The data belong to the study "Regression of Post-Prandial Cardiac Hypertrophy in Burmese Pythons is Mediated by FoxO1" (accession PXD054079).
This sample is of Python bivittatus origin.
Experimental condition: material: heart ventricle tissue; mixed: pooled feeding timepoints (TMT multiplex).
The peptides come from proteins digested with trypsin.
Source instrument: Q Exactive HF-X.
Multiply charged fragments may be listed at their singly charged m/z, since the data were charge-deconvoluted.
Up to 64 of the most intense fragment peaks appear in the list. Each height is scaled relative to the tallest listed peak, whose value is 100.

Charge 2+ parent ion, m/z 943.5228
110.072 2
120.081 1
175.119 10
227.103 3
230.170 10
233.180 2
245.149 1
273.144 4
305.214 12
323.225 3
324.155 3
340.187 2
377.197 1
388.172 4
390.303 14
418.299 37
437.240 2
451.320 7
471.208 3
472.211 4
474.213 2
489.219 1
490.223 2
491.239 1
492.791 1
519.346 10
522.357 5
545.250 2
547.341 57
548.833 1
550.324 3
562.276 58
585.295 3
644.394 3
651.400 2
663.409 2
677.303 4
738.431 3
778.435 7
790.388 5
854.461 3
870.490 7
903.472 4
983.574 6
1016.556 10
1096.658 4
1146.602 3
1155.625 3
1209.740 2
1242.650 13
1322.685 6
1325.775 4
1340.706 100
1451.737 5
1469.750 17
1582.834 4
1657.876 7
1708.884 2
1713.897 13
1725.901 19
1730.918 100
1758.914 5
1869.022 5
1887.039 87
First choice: [+304.2071]-LEPPELILDANMAR (prob. 99%)
Mods: a TMTpro tag on the N-terminus
Molecular formula: C77[13C]7H141N19[15N]2O25S
Monoisotopic mass: 1885.0304 Da
Matched intensity: 39%
Backbone bonds with an ion: 11 of 13
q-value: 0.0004
Protein: Titin (TTN, A0A9F5I8Y1)
Species: Python bivittatus
Measured neutral mass: 1885.031 Da
Residues the ladder does not order: P4-E5, M12-A13
Marked peaks: 175.12 is y1 | 305.21 is intact tag | 324.16 is EPP internal | 340.19 is PEL internal | 377.20 is y3 | 390.30 is a1 | 418.30 is b1 | 437.24 is PPEL internal | 474.21 is y4-17 | 491.24 is y4 | 519.35 is a2 | 545.25 is y5-17 | 547.34 is b2 | 550.32 is PPELI internal | 562.28 is y5 | 644.39 is b3 | 663.41 is PPELIL internal | 677.30 is y6 | 790.39 is y7 | 870.49 is b5 | 903.47 is y8 | 983.57 is b6 | 1016.56 is y9 | 1096.66 is b7 | 1209.74 is b8 | 1242.65 is y11 | 1322.69 is y12-17